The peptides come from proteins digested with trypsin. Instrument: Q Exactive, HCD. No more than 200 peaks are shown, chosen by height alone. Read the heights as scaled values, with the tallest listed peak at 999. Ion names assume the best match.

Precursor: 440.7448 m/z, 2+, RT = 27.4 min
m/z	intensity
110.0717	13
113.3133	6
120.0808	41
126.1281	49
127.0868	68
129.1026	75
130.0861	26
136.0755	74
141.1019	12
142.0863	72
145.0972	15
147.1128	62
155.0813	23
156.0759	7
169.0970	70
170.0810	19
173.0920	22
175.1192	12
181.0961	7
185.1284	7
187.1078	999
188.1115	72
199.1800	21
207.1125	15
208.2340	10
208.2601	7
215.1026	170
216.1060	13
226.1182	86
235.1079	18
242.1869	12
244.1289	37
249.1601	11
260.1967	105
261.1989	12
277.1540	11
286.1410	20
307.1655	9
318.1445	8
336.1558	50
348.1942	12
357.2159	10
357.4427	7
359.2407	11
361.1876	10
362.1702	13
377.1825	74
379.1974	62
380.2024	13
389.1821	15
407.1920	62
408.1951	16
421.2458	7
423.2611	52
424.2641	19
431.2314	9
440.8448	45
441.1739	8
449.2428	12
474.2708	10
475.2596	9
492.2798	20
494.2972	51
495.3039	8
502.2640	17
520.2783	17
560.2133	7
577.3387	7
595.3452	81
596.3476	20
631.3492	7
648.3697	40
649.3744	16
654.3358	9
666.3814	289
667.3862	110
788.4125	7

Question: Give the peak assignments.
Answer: 129.1026 is y1-H2O; 130.0861 is y1-NH3; 136.0755 is imm(Y); 145.0972 is int AT-CO; 147.1128 is y1; 155.0813 is int AT-H2O; 173.0920 is int AT; 187.1078 is a2; 188.1115 is a2 iso1; 207.1125 is int AY-CO; 215.1026 is b2; 216.1060 is b2 iso1; 226.1182 is int ATA-H2O; 235.1079 is int AY; 242.1869 is y2-H2O; 244.1289 is int ATA; 249.1601 is int YL-CO; 260.1967 is y2; 261.1989 is y2 iso1; 277.1540 is int YL; 286.1410 is b3; 318.1445 is int TAY-H2O; 336.1558 is int TAY; 348.1942 is int AYL; 407.1920 is int ATAY; 408.1951 is int ATAY iso1; 423.2611 is y3; 424.2641 is y3 iso1; 449.2428 is int TAYL; 494.2972 is y4; 495.3039 is y4 iso1; 577.3387 is y5-H2O; 595.3452 is y5; 596.3476 is y5 iso1; 648.3697 is y6-H2O; 649.3744 is y6-H2O iso1; 666.3814 is y6; 667.3862 is y6 iso1

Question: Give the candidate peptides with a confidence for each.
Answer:
1. DVATAYLK, 99%

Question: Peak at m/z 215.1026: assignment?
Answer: m/z 215.1026 is identified as b2, representing the first 2 residues (DV), charge 1+.